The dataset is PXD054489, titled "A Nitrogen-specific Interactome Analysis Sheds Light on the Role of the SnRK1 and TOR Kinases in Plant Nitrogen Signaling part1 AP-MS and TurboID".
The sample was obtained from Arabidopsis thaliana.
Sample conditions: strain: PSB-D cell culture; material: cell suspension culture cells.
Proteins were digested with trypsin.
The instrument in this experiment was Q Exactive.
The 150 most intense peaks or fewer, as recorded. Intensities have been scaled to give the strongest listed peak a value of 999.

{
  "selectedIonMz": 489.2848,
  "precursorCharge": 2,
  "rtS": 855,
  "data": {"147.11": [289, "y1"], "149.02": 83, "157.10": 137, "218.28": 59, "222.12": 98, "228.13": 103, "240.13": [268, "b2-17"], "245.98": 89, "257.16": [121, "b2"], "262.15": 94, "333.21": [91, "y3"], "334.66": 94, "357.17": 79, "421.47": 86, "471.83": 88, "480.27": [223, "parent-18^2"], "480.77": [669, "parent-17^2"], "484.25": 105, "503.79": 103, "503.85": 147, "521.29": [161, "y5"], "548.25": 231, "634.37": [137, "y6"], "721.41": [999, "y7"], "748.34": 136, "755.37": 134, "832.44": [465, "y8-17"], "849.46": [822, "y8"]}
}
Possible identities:
* KQSLSTSVK: very high, 99%
Mods: none | Chemical formula: C41H76N12O15 | Precursor error: -0.3 ppm | Share of listed intensity explained: 69% | Observed mass: 976.555 Da